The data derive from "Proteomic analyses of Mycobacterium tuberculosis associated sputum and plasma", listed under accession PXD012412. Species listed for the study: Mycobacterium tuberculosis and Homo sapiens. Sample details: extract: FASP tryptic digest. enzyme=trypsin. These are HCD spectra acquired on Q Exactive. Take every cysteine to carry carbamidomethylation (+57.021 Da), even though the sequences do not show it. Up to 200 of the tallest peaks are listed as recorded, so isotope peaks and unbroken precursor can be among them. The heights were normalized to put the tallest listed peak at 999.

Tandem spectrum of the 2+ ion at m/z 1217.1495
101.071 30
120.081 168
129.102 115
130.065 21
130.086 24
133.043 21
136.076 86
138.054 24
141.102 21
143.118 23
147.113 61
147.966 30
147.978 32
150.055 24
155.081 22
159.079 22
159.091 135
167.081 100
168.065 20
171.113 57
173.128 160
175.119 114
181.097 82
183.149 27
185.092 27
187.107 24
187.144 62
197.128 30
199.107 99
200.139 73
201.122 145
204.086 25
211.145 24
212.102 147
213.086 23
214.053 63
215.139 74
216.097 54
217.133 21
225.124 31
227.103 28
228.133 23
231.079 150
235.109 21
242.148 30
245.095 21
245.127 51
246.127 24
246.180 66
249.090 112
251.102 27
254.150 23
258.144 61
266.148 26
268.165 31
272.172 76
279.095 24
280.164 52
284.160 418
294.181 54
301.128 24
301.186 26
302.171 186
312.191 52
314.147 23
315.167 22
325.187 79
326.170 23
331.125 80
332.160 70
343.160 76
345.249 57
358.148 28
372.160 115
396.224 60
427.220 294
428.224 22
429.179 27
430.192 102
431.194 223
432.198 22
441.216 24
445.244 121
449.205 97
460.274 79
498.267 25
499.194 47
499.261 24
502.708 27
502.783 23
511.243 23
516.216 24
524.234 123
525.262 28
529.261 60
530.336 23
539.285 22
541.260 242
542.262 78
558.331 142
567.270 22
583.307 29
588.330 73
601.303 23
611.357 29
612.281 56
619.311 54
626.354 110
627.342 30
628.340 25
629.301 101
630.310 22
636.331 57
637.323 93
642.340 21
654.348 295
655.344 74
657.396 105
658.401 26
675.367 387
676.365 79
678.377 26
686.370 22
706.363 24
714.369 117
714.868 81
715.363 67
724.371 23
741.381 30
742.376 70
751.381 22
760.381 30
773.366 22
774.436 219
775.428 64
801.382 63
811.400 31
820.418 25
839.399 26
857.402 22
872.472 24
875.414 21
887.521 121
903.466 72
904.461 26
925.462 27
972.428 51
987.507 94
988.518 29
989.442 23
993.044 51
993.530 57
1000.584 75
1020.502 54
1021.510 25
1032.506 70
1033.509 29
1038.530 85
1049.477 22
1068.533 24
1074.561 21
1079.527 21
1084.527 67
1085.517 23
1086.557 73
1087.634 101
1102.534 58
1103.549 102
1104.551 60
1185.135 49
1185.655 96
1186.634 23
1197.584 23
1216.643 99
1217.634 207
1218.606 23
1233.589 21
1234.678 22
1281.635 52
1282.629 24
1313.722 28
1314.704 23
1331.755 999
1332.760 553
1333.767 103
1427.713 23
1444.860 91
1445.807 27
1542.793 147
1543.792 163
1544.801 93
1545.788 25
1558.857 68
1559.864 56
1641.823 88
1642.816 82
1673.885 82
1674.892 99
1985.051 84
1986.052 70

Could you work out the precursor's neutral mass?
That works out to 2432.284 Da: (m/z − 1.00728) × 2.

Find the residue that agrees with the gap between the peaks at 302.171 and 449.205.
A gap of 147.034 fits methionine (M) with oxidation, residue mass 147.035.

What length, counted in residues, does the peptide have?
22 residues long.

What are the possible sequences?
SLTM(+15.99)PTLDNIPFSLIVSQDVVK (almost certain)

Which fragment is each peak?
147.113 [y(1)] | 246.180 [y(2)] | 345.249 [y(3)] | 460.274 [y(4)] | 588.330 [y(5)] | 675.367 [y(6)] | 774.436 [y(7)] | 887.521 [y(8)] | 1000.584 [y(9)] | 1087.634 [y(10)] | 1234.678 [y(11)] | 1331.755 [y(12)] | 1444.860 [y(13)] | 1558.857 [y(14)] | 1673.885 [y(15)] | 1985.051 [y(18)] | 993.044 [y(18)++] | 201.122 [b(2)] | 302.171 [b(3)] | 449.205 [b(4)] | 760.381 [b(7)] | 875.414 [b(8)] | 989.442 [b(9)] | 1102.534 [b(10)] | 129.102 [y(1)-H2O] | 130.086 [y(1)-NH3] | 1313.722 [y(12)-H2O] | 1314.704 [y(12)-NH3] | 284.160 [b(3)-H2O] | 431.194 [b(4)-H2O] | 583.307 [b(6)-CH4SO] | 629.301 [b(6)-H2O] | 742.376 [b(7)-H2O] | 857.402 [b(8)-H2O] | 925.462 [b(9)-CH4SO] | 972.428 [b(9)-NH3] | 1084.527 [b(10)-H2O] | 1085.517 [b(10)-NH3] | 1641.823 [b(15)-H2O] | 173.128 [a(2)] | 171.113 [int. PT-CO] | 181.097 [int. PT-H2O] | 183.149 [int. IP-CO] | 187.107 [int. VS] | 187.144 [int. LT-CO] | 197.128 [int. LT-H2O] | 199.107 [int. PT] | 200.139 [int. NI-CO] | 211.145 [int. IP] | 215.139 [int. LT] | 216.097 [int. SQ] | 217.133 [int. PF-CO] | 228.133 [int. NI] | 231.079 [int. TM(+15.99)-H2O] | 245.095 [int. M(+15.99)P] | 245.127 [int. PF] | 249.090 [int. TM(+15.99)] | 294.181 [int. PTL-H2O] | 312.191 [int. PTL] | 314.147 [int. PFS-H2O] | 315.167 [int. VSQ] | 325.187 [int. NIP] | 331.125 [int. SQD] | 332.160 [int. PFS] | 343.160 [int. LDN] | 427.220 [int. PTLD] | 430.192 [int. VSQD] | 445.244 [int. IPFS] | 541.260 [int. PTLDN] | 654.348 [int. PTLDNI] | 657.396 [int. PFSLIV] | 101.071 [imm Q] | 120.081 [imm F] | 428.224 [int. PTLD isotope] | 432.198 [b(4)-H2O isotope] | 542.262 [int. PTLDN isotope] | 630.310 [b(6)-H2O isotope] | 658.401 [int. PFSLIV isotope] | 676.365 [y(6) isotope] | 1332.760 [y(12) isotope] | 1333.767 [y(12) 2nd isotope] | 1559.864 [y(14) isotope] | 1642.816 [b(15)-H2O isotope] | 1674.892 [y(15) isotope] | 1986.052 [y(18) isotope]

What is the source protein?
BPI fold-containing family B member 1 (BPIFB1, Q8TDL5, Homo sapiens), residues 269 to 290.

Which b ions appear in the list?
b2, b3, b4, b7, b8, b9 and b10.